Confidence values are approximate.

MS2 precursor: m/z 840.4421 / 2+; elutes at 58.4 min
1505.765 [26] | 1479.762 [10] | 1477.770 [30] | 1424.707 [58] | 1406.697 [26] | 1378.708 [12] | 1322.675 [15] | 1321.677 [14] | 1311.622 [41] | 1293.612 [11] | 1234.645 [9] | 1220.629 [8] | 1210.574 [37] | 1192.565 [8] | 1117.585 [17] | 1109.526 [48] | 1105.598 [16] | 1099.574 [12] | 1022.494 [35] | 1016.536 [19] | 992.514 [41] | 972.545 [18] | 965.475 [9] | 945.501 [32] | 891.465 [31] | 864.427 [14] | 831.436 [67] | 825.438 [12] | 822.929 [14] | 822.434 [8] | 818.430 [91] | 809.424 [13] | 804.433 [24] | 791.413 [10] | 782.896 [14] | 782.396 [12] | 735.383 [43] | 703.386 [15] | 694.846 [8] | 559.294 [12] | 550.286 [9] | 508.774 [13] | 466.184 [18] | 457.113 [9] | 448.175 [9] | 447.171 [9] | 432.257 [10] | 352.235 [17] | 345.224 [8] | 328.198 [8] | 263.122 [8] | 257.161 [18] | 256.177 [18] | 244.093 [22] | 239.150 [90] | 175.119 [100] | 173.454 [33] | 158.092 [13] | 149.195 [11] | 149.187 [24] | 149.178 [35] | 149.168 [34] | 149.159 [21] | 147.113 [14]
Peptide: VRLTTSGTEATMSAVR
Confidence in the match: almost certain
Molecular formula: C68H122N22O25S | Intensity explained: 60% | Bonds covered: 14 of 15 | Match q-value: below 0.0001 | From protein: Glutamate-1-semialdehyde 2,1-aminomutase (hemL, Q8RFY7)
Fragment matches: 175.119 [y1], 345.224 [y3], 432.257 [y4], 735.383 [y7], 864.427 [y8], 965.475 [y9], 1022.494 [y10], 1109.526 [y11], 1210.574 [y12], 1311.622 [y13], 1424.707 [y14], 256.177 [b2], 945.501 [b9], 1016.536 [b10], 508.774 [b10++], 1117.585 [b11], 559.294 [b11++], 1406.697 [b14], 1505.765 [b15], 158.092 [y1-NH3], 257.161 [y2-NH3], 328.198 [y3-NH3], 1192.565 [y12-H2O], 1293.612 [y13-H2O], 782.396 [y15-NH3++], 239.150 [b2-NH3], 352.235 [b3-NH3], 1099.574 [b11-H2O], 550.286 [b11-H2O++], 694.846 [b14-H2O++], 1378.708 [a14], 1477.770 [a15], 831.436 [prec-H2O++], 782.896 [y15-NH3++ 13C]

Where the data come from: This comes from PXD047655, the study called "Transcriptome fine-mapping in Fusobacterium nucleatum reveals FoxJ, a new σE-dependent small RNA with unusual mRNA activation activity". The sample derives from Fusobacterium nucleatum subsp. nucleatum ATCC 23726. Recorded for this sample: strain: ATCC 23726; material: cells; genome: NZ_CP028109.1. Cleavage enzyme: trypsin. Mass spectrometer Orbitrap Fusion, fragmentation HCD.